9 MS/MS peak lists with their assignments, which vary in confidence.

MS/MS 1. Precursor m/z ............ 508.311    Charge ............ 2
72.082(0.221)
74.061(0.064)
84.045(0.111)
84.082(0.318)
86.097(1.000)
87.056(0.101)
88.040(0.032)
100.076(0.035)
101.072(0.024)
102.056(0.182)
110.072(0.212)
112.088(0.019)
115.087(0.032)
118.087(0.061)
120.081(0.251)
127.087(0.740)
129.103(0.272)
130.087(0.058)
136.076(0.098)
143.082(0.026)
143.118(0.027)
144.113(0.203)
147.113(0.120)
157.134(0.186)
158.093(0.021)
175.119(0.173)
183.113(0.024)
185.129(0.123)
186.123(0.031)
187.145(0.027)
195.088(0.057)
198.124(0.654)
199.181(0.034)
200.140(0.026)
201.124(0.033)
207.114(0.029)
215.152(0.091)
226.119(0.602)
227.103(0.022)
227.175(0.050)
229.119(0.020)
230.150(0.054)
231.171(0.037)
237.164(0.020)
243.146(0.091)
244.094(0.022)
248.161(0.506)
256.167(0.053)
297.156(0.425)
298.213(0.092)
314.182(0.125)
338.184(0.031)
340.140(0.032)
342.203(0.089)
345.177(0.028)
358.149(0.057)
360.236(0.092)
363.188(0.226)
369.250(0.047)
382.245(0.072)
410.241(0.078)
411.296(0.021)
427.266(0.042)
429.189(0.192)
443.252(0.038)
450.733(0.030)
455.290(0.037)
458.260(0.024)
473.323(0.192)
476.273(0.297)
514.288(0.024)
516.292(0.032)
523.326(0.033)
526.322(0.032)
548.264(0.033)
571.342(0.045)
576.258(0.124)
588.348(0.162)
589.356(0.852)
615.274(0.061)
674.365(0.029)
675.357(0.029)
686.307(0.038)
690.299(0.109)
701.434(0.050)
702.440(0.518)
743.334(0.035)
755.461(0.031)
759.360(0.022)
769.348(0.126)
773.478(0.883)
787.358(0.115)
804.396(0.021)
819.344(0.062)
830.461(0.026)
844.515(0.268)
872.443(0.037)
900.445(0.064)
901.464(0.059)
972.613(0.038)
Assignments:
74.06	imm. T
84.08	imm. K-NH3
86.10	imm. L/I
88.04	imm. D
115.09	int. AA-CO
129.10	y1-H2O
130.09	y1-NH3
143.08	int. AA
144.11	a1
147.11	y1
157.13	int. AI-CO
185.13	int. AI
199.18	int. IL-CO
201.12	int. LD-CO
215.15	a2
226.12	b2-NH3
227.18	int. IL
229.12	int. LD
230.15	y2-H2O
243.15	b2
248.16	y2
256.17	int. AAI
297.16	b3-NH3
298.21	int. AIL
314.18	b3
342.20	int. LLD
345.18	y3-H2O
363.19	y3
369.25	int. AAIL
410.24	b4-NH3
411.30	int. AILL
427.27	b4
443.25	int. LLDT
455.29	int. ILLD
458.26	y4-H2O
476.27	y4
523.33	b5-NH3
571.34	y5-H2O
589.36	y5
702.44	y6
755.46	y7-H2O
773.48	y7
844.52	y8
Assignment: K[+43.0058]AAILLDTK [probable]
Modified residues: carbamylation on K1; Monoisotopic mass: 1014.6073 Da; Explained intensity: 61%; Cleavages seen: 8 of 8

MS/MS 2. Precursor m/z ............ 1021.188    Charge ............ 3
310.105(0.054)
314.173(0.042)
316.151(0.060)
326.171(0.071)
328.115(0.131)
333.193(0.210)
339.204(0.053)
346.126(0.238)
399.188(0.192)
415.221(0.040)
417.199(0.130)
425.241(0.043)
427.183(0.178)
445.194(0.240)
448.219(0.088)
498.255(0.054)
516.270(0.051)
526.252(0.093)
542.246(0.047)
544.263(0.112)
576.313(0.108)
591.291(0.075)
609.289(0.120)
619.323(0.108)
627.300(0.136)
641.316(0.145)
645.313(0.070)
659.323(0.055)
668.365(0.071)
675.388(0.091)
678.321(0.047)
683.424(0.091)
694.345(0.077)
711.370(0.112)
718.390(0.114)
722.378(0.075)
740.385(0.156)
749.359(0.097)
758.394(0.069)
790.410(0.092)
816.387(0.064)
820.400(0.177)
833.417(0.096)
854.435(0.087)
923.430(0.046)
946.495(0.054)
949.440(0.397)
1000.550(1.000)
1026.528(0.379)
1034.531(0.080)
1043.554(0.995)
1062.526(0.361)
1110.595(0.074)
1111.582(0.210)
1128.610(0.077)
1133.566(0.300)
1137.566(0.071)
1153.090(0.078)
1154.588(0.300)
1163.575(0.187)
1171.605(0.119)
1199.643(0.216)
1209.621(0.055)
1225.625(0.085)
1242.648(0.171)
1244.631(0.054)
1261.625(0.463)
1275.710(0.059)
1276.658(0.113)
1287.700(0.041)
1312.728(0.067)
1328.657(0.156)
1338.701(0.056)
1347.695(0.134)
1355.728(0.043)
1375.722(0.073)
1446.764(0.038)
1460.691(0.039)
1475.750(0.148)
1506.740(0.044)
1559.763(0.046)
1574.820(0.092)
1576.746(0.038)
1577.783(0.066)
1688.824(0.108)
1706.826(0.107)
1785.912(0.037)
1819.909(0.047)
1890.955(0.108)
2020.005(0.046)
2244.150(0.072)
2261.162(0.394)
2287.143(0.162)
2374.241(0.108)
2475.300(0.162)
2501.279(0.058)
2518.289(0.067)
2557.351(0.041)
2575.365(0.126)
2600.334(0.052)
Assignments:
314.17	int. DVV
316.15	int. TDV
326.17	int. PLD
328.12	b3-H2O
333.19	y2
339.20	int. PIQ
346.13	b3
415.22	int. TDVV
417.20	a4
425.24	int. PLDV
427.18	b4-H2O
445.19	b4
448.22	y3
516.27	a5
526.25	b5-H2O
544.26	b5
591.29	int. PIQHD
619.32	y4
627.30	b6-H2O
645.31	b6
678.32	int. PIQHDS
711.37	int. PLDVK[+43.0058]D
718.39	y5
740.39	b7-H2O
758.39	b7
816.39	y6-NH3
833.42	y6
946.50	y7
1026.53	y8-NH3
1043.55	y8
1154.59	y9-NH3
1163.58	b22-H2O²⁺
1171.61	y9
1225.63	y10-NH3
1242.65	y10
1338.70	y11-NH3
1355.73	y11
1506.74	b14
1559.76	b15-H2O
1577.78	b15
1688.82	b16-H2O
1706.83	b16
1819.91	b17
1890.96	b18
2287.14	y20-NH3
2501.28	y22-NH3
2518.29	y22
2600.33	y23-NH3
Assignment: ETDVVTLPIQHDSAAELAQPLDVK[+43.0058]DWK [probable]
Modified residues: carbamylation on K24; Monoisotopic mass: 3060.5404 Da; Explained intensity: 46%; Cleavages seen: 17 of 26

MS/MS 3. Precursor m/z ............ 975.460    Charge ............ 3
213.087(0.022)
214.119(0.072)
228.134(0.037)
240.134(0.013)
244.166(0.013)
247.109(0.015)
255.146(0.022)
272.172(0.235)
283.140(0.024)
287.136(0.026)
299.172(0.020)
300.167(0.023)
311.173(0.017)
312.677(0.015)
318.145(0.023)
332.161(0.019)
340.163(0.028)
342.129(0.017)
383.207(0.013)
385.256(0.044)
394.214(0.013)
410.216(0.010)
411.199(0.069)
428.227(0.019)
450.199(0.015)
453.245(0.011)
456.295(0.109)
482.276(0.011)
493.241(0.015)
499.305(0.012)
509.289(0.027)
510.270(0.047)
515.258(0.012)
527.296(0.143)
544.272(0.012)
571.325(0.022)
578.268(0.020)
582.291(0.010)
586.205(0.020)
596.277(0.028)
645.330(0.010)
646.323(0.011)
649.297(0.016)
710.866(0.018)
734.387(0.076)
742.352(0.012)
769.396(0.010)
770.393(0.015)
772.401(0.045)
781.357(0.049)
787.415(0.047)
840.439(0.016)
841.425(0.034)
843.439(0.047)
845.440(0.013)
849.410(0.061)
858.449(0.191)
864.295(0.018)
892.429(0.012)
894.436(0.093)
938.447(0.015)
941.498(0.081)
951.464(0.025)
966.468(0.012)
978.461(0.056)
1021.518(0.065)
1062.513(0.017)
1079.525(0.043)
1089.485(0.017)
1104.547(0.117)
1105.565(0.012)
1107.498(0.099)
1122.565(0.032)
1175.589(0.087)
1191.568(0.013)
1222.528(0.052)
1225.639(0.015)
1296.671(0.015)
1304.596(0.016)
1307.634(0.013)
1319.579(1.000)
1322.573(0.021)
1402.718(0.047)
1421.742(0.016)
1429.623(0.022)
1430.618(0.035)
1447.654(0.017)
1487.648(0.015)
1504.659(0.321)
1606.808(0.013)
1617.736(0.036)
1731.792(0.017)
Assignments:
213.09	int. PD
228.13	int. NL
255.15	y2-NH3
272.17	y2
283.14	b2-NH3
287.14	int. TAN
299.17	int. ANL
300.17	b2
312.68	b6²⁺
332.16	int. PYA
340.16	b3-NH3
342.13	int. PDE
385.26	y3
394.21	b7²⁺
410.22	b4-H2O
411.20	b4-NH3
428.23	b4
450.20	int. YTAN
456.30	y4
499.31	a5
509.29	b5-H2O
510.27	b5-NH3
527.30	b5
571.33	y5
586.21	int. PDEED
596.28	int. PYAYT
710.87	b13²⁺
734.39	y6
769.40	b7-H2O
770.39	b7-NH3
787.42	b7
840.44	b8-H2O
841.43	b8-NH3
849.41	y7
858.45	b8
978.46	y8
1021.52	b9
1089.49	y9-H2O
1104.55	b10-H2O
1107.50	y9
1122.57	b10
1175.59	b11-H2O
1222.53	y10
1304.60	y24-NH3²⁺
1307.63	b12
1319.58	y11
1402.72	b13-H2O
1429.62	y12-H2O
1430.62	y12-NH3
1447.65	y12
1487.65	y13-NH3
1504.66	y13
1617.74	y14
1731.79	y15
Assignment: QK[+43.0058]GAVPYAYTANLGQPDEEDYDAIPR [likely]; or [+43.0058]-QKGAVPYAYTANLGQPDEEDYDAIPR [unlikely]
Protein: Argininosuccinate synthase (argG, A0A7H8UCH7)

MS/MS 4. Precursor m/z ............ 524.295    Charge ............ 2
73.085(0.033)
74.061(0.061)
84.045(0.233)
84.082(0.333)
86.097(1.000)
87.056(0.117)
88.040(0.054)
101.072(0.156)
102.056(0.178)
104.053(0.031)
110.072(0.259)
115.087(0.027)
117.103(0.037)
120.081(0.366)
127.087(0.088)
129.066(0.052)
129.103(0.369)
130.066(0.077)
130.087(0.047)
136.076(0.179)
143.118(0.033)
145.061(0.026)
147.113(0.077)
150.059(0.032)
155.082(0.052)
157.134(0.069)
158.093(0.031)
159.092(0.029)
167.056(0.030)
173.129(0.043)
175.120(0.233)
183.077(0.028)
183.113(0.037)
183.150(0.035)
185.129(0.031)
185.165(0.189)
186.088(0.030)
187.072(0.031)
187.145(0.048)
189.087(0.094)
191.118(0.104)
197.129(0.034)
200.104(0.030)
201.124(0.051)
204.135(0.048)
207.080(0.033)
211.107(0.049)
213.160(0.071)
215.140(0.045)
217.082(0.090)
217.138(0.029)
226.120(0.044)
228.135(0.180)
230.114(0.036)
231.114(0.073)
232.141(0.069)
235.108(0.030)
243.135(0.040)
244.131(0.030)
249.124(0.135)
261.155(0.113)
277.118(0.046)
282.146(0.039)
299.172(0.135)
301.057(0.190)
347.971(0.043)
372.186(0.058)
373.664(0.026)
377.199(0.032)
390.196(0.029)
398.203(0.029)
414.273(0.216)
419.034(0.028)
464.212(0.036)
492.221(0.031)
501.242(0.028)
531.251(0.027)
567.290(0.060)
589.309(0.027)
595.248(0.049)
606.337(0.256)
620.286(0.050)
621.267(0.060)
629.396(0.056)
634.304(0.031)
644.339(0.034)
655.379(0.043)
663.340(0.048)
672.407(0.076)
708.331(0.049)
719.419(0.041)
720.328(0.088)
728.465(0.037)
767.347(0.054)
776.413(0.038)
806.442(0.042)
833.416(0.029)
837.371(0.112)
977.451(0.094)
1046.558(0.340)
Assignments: no assignments
Assignment: unknown

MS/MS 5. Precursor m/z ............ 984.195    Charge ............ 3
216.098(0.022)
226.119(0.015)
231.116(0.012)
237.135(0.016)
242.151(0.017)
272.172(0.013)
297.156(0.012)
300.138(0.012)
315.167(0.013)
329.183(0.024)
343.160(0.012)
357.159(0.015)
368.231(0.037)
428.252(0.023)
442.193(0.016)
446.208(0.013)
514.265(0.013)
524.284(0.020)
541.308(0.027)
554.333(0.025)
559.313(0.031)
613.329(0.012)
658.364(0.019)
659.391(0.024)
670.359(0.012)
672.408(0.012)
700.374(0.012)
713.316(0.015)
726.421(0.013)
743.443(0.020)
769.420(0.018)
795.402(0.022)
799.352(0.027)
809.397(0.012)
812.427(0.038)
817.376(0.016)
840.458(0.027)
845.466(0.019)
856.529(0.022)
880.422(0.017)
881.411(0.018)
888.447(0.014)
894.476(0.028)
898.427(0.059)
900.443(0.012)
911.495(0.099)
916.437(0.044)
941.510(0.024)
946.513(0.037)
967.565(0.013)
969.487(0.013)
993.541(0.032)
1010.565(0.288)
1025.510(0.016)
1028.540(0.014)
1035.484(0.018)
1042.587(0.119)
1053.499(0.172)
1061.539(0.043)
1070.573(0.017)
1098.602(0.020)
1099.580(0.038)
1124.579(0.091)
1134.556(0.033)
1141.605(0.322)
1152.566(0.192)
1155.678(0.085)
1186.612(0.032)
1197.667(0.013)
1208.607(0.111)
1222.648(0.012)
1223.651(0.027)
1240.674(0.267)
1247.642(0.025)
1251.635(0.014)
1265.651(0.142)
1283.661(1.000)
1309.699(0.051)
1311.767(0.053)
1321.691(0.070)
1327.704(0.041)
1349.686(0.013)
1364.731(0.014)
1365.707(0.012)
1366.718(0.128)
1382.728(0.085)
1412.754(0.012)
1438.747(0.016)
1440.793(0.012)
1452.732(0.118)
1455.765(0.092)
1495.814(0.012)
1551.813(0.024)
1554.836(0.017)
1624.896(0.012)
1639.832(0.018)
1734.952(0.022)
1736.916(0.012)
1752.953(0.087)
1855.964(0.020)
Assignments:
216.10	int. TN
231.12	int. VM
237.14	int. VH
242.15	b3
315.17	int. VSGA
329.18	int. SGAL
343.16	int. PSGT
368.23	y3
524.28	b5-NH3
541.31	b5
554.33	y5
726.42	y7
795.40	b8-NH3
812.43	b8
840.46	y8
894.48	b9-NH3
911.50	b9
941.51	y9
993.54	b10-NH3
1010.57	b10
1099.58	y11
1124.58	b11-NH3
1141.61	b11
1186.61	y12
1223.65	b12-NH3
1240.67	b12
1265.65	y13-H2O
1283.66	y13
1309.70	b13-H2O
1327.70	b13
1364.73	y14-H2O
1365.71	y14-NH3
1366.72	b14-H2O
1382.73	y14
1438.75	b15-NH3
1455.77	b15
1495.81	y15
1551.81	b16-NH3
Assignment: GLAQK[+43.0058]GDVVVMVSGALVPSGTTNTASVHVL [likely]; or [+43.0058]-GLAQKGDVVVMVSGALVPSGTTNTASVHVL [unlikely]

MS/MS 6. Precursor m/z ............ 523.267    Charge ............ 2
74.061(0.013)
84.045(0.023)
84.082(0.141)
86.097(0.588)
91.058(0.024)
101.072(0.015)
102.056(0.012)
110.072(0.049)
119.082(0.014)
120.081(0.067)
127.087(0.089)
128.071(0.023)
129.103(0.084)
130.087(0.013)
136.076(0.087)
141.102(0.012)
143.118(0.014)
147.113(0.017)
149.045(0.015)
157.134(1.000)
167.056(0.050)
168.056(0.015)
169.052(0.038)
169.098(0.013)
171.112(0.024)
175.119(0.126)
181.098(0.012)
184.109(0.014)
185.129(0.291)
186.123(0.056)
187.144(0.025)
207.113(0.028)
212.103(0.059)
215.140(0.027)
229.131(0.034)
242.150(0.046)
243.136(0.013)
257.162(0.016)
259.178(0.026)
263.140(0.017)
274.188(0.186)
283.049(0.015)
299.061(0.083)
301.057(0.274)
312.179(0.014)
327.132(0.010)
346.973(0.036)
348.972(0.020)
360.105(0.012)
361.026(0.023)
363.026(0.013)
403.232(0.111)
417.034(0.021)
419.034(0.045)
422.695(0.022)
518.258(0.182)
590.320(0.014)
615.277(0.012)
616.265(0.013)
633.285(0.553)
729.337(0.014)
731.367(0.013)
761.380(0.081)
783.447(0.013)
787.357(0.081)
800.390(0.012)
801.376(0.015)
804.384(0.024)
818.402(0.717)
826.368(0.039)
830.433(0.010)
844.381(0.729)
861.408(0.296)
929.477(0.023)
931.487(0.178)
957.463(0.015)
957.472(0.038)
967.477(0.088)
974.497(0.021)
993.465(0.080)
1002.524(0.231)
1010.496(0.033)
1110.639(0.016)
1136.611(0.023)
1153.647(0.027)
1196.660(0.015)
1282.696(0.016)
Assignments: no assignments
Assignment: unidentified

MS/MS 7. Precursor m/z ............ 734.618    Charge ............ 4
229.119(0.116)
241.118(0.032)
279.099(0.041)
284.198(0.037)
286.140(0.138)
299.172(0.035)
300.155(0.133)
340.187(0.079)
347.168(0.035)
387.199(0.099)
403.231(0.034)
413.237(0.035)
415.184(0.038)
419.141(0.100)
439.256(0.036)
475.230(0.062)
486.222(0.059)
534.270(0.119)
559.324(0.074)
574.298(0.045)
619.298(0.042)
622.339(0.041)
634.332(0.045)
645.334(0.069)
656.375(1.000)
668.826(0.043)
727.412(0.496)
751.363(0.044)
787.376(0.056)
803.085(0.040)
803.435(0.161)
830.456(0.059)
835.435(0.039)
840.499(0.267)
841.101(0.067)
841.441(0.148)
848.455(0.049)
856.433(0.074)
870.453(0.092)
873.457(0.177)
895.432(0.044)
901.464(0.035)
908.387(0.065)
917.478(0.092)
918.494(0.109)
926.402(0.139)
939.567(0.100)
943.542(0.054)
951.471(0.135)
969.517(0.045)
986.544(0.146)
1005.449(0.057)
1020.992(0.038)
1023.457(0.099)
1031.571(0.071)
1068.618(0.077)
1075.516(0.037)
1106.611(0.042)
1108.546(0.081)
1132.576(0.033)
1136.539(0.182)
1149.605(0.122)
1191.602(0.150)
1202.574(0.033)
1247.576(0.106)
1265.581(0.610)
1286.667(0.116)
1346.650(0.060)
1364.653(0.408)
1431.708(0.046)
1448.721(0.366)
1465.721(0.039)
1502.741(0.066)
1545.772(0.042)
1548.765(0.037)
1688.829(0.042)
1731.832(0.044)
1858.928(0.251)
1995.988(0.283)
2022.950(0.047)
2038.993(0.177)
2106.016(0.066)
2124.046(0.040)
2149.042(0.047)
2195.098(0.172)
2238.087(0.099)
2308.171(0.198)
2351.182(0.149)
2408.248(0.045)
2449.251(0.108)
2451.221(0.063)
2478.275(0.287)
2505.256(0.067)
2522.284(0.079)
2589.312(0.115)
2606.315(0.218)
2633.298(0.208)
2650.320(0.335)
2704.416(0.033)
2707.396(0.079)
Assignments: no assignments
Assignment: no reliable match

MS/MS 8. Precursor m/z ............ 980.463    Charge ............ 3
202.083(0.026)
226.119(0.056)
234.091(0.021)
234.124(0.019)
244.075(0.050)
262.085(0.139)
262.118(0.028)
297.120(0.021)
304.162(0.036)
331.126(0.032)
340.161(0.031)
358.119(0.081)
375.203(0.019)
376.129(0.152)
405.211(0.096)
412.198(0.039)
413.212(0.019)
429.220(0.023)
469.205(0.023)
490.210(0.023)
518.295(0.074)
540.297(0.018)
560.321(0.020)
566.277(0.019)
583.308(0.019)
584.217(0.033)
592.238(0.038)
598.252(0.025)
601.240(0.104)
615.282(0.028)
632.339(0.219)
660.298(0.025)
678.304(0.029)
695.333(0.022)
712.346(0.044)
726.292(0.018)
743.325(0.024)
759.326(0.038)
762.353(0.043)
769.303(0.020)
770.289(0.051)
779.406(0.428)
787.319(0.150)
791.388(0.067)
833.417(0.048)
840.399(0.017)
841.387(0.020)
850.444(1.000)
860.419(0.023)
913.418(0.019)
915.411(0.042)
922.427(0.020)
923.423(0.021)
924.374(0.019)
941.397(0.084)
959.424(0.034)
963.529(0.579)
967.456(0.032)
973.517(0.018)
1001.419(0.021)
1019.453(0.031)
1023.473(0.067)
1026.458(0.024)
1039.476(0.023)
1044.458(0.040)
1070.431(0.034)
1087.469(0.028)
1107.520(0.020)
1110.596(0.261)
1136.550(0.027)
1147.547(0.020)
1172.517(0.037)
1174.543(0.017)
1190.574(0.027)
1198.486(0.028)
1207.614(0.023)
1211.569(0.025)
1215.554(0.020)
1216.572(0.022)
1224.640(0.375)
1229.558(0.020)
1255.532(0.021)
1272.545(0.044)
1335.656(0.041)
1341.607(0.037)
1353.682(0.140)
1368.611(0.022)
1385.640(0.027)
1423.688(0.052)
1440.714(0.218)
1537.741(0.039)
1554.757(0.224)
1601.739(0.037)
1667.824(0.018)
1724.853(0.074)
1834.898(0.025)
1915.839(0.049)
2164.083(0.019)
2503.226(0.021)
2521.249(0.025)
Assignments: no assignments
Assignment: not identified

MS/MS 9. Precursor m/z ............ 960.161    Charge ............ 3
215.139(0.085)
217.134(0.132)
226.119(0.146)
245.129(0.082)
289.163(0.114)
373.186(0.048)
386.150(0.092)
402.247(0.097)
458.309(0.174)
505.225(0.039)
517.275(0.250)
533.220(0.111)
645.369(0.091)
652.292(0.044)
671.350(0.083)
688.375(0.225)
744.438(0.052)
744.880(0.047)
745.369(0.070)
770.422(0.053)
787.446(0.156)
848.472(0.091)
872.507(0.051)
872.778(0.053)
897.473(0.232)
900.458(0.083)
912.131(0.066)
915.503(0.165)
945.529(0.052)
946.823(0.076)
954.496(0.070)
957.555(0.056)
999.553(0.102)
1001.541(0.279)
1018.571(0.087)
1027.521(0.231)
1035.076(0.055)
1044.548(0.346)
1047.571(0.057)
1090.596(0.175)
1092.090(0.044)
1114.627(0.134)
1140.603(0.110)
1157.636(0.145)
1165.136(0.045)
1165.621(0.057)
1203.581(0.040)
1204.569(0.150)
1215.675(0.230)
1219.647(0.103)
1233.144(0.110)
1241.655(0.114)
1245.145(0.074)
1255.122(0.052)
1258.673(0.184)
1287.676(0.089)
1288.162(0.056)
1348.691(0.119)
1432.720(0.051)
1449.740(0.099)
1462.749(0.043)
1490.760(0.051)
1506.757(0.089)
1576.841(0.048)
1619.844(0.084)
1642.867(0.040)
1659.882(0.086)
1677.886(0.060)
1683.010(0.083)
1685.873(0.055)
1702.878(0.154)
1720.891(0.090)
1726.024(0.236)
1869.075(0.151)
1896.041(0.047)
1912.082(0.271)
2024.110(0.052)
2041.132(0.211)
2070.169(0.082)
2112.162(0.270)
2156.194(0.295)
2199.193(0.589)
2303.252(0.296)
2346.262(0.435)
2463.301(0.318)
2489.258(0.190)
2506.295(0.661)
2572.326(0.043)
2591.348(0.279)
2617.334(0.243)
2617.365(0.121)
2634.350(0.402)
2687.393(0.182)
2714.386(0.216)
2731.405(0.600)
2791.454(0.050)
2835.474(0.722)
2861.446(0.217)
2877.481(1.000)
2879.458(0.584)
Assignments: no assignments
Assignment: no confident match

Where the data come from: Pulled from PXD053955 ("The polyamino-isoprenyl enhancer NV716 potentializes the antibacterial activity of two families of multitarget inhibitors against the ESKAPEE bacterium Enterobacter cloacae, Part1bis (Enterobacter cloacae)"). In terms of species, the sample is from Enterobacter cloacae. Cells treated overnight with probe plus NV716 were bead-lysed, clicked to desthiobiotin-PEG3-azide and enriched on streptavidin. Proteins ran briefly into a NuPAGE gel and were trypsin digested. LC-MS/MS ran on a Q Exactive Plus with HCD, label-free quantification. Proteins were digested with trypsin. For these measurements the instrument was Q Exactive Plus. These are deconvoluted peaks, so an ion of higher charge, the precursor included, can appear at its 1+ m/z.